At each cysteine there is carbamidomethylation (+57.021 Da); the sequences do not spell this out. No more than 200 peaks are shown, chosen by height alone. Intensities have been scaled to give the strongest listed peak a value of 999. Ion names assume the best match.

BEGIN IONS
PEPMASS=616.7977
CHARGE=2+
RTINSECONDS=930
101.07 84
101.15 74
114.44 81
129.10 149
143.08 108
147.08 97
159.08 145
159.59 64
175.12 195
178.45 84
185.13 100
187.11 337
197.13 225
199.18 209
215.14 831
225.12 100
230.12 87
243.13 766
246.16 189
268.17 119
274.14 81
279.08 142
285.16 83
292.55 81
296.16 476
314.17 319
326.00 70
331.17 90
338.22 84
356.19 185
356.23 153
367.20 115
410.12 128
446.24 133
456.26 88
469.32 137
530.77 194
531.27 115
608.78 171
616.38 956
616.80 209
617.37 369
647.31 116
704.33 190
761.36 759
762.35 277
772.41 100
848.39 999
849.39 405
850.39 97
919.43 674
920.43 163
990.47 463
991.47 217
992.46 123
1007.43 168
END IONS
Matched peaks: 175.12 is y1 +R, 246.16 is y2 +A, 446.24 is y4 +AE, 647.31 is y6 +NS, 704.33 is y7 +G, 761.36 is y8 +G, 848.39 is y9 +S, 919.43 is y10 +A, 990.47 is y11 +A, 243.13 is b2 +EL, 314.17 is b3 +A, 225.12 is b2-H2O, 296.16 is b3-H2O, 367.20 is b4-H2O, 215.14 is a2, 616.80 is prec 2+, 143.08 is AA internal, 159.08 is AS internal, 185.13 is LA internal, 230.12 is AAS internal, 849.39 is y9 isotope, 850.39 is y9 2nd isotope, 920.43 is y10 isotope, 991.47 is y11 isotope
Candidate: ELAASGGNSAEAR
Match probability: 99%
Theoretical neutral mass: 1231.5793 Da | Mass error: +1.3 ppm | Share of listed intensity explained: 60% | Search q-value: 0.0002 | Taxon: Marchantia polymorpha | Measured neutral mass: 1231.581 Da | Order taken from the database: E1-L2, N8-S9, A10-E11

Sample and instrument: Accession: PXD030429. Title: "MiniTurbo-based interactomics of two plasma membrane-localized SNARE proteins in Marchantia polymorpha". Material from Marchantia polymorpha was analysed. The protein sample was treated with trypsin for digestion. The spectra come from Q Exactive, and fragmentation was by HCD.